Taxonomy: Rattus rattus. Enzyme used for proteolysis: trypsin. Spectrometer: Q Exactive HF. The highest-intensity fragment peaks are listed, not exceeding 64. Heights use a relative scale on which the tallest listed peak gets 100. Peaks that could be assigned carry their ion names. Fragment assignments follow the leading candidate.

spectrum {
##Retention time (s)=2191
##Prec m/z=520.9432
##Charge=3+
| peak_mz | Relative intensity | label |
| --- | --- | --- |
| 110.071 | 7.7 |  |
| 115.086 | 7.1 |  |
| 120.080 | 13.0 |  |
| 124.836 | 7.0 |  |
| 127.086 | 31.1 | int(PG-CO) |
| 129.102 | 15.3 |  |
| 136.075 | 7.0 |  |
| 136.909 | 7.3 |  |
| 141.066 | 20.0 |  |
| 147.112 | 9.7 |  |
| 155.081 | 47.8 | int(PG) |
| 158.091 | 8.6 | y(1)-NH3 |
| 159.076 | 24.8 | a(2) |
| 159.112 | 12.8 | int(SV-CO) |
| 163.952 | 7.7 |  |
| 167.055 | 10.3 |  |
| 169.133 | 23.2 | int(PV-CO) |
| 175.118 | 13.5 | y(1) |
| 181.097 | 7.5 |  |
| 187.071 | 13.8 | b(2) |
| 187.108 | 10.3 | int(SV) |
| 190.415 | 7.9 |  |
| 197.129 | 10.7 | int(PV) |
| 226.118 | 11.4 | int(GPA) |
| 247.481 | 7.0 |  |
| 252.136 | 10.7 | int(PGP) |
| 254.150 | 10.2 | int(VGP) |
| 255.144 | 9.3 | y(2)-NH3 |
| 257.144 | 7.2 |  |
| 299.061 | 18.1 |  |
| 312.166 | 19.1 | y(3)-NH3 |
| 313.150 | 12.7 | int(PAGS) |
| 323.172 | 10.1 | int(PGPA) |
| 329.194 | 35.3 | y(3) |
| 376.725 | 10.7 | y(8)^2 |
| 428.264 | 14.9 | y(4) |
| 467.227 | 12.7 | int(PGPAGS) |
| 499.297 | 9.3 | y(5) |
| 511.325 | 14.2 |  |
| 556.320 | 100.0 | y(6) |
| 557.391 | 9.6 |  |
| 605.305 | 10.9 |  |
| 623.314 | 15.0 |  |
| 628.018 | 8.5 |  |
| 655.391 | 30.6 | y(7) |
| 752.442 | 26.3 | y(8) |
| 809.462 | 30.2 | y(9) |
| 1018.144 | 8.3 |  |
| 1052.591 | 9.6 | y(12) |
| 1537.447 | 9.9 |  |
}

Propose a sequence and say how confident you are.
GEPGPAGSVGPVGAVGPR
Match probability: 99%
Close rivals: none

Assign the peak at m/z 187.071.
The ion b(2) accounts for m/z 187.071: the first 2 residues (GE), charge 1+.